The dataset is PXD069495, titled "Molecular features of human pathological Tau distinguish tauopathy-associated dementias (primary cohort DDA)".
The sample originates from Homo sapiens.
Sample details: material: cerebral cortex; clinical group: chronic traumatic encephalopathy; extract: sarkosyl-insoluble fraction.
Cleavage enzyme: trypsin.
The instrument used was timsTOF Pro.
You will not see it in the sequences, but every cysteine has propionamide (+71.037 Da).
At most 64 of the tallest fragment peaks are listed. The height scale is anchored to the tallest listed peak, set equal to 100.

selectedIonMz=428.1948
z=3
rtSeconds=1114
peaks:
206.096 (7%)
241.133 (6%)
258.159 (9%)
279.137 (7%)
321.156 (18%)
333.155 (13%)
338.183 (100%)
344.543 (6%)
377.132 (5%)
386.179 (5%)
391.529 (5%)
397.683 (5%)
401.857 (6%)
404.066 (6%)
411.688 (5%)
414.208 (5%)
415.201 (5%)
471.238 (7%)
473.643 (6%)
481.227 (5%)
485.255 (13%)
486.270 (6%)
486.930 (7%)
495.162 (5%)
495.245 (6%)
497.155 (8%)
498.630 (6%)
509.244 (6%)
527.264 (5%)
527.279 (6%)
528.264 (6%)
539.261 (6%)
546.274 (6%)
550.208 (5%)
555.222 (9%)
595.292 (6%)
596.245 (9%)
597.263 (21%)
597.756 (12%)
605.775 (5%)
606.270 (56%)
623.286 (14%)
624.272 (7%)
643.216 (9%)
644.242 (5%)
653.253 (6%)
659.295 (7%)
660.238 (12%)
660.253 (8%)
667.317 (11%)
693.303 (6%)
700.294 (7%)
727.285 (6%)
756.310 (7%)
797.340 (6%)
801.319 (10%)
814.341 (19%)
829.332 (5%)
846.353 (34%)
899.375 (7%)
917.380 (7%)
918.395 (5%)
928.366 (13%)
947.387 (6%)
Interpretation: TRPDGN[-17.0265]CFYR
Confidence: fairly confident, 90%
Other possibilities: none found
Chemical formula: C55H79N17O17S; Theoretical neutral mass: 1281.5561 Da; Matched intensity: 38%; Backbone bonds with an ion: 6 of 9; Taxon: Homo sapiens; Measured neutral mass: 1281.563 Da; Residues the ladder does not order: T1-R2, D4-G5, Y9-R10
Identified fragments: y2+ = 338.183 | y3+ = 485.255 | y4+ = 659.295 | y5+ = 756.310 | y7+ = 928.366 | b2+ = 258.159 | b5+ = 527.264 | b6+ = 624.272 | y2-NH3+ = 321.156 | b2-NH3+ = 241.133 | b5-H2O+ = 509.244 | b6-H2O+ = 606.270